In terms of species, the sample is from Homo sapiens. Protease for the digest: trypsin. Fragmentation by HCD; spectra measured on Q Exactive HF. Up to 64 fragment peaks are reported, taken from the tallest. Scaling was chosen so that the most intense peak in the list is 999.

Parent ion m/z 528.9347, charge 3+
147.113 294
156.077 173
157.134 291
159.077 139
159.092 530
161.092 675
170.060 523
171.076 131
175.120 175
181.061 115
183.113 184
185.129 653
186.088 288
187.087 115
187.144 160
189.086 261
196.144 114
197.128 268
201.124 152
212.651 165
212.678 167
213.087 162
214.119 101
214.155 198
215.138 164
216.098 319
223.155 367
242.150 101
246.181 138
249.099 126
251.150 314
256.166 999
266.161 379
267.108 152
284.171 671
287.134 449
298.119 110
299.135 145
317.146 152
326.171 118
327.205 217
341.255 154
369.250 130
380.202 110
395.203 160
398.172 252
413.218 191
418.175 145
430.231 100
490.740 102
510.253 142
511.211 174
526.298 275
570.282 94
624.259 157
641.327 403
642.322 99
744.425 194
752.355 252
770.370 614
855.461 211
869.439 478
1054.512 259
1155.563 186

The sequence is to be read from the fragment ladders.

For the precursor at m/z 528.9347 in charge state 3+, the neutral mass is 1583.782 Da.

y series, read from the C-terminus, starting from water plus a proton (19.018):
y1 147.113: +128.095 = K
y2 284.171: +137.058 = H
y3 413.218: +129.047 = E
y4 526.298: +113.080 = L/I
y5 641.327: +115.029 = D
y6 770.370: +129.043 = E
y7 869.439: +99.069 = V
y9 1054.512: +185.073 = a gap that may be A + N, or G + Q (this step gives no order)
y10 1155.563: +101.051 = T
What is left from the last y ion to MH+: 429.23 = a gap, left open

b ladder, read from the N-terminal end, beginning with a proton (1.007):
b2 189.086: +188.079 = a gap that may be G + M, or S + T (this step gives no order)
b3 317.146: +128.060 = Q
b4 430.231: +113.085 = L/I

Putting the steps together: {188.079}QLT{185.073}VEDLEHK. This is not a full sequence. Each L may be isoleucine.

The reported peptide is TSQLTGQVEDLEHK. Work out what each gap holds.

- TS: calculated 188.080, observed 188.079
- GQ: calculated 185.080, observed 185.073
Peptide mass: 1583.779 Da (calculated).

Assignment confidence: 0.99
Ion assignments:
- 147.113: y1
- 284.171: y2
- 413.218: y3
- 526.298: y4
- 641.327: y5
- 770.370: y6
- 869.439: y7
- 1054.512: y9
- 1155.563: y10
- 189.086: b2
- 317.146: b3
- 430.231: b4
- 266.161: y2-H2O
- 395.203: y3-H2O
- 752.355: y6-H2O
- 490.740: y8-NH3++
- 171.076: b2-H2O
- 299.135: b3-H2O
- 570.282: b6-H2O
- 161.092: a2
- 287.134: internal TGQ